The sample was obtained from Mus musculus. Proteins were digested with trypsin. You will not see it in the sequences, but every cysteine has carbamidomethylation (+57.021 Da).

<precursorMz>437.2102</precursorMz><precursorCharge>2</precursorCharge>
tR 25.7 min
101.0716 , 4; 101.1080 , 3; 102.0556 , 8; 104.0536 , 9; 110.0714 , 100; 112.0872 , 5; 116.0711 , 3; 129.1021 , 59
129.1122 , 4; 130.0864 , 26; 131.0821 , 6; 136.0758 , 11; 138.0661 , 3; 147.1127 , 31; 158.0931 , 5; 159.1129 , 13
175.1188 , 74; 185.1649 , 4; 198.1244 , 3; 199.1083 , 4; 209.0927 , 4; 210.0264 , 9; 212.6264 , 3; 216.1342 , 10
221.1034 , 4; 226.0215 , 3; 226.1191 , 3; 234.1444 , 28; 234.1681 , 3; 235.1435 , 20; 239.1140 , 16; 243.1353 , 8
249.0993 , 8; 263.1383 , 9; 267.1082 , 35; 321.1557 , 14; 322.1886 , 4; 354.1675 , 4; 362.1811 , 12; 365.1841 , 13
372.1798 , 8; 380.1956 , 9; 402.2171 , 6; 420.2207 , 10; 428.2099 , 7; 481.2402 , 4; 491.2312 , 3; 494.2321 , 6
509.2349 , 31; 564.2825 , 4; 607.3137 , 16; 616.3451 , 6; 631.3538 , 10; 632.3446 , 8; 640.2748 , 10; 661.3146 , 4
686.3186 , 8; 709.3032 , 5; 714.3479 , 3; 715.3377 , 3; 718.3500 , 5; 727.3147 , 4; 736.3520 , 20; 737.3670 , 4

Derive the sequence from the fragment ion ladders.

Taking the precursor at m/z 437.2102 with its charge of 2+, we get a neutral mass of 872.406 Da.

y series, reading in from the C-terminus, initial value water plus a proton (19.018):
y1 147.1127: +128.0949 = K
y2 234.1444: +87.0317 = S
y3 365.1841: +131.0397 = M
y4 494.2321: +129.0480 = E
y5 607.3137: +113.0816 = L/I
y6 736.3520: +129.0383 = E
Delta (MH+ - last y): 137.06 = H

b series, read from the N-terminus, starting from a proton (1.007):
b2 267.1082: +266.1009 = perhaps E + H (order unknown)
b3 380.1956: +113.0874 = L/I
b4 509.2349: +129.0393 = E
b5 640.2748: +131.0399 = M
b6 727.3147: +87.0399 = S
How far from the last b ion to MH+ minus water? 128.09 = K

This spectrum was matched to HELEMSK, which has a computed mass of 872.406 Da. Note that the steps do not separate L from I.

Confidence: high
Peaks accounted for: {"147.1127": "y1", "234.1444": "y2", "365.1841": "y3", "494.2321": "y4", "607.3137": "y5", "736.3520": "y6", "267.1082": "b2", "380.1956": "b3", "509.2349": "b4", "640.2748": "b5", "727.3147": "b6", "129.1021": "y1-H2O", "130.0864": "y1-NH3", "216.1342": "y2-H2O", "718.3500": "y6-H2O", "249.0993": "b2-H2O", "362.1811": "b3-H2O", "491.2312": "b4-H2O", "709.3032": "b6-H2O", "239.1140": "a2", "481.2402": "a4", "428.2099": "parent-H2O^2", "243.1353": "internal EL", "101.1080": "imm K", "102.0556": "imm E", "104.0536": "imm M", "110.0714": "imm H"}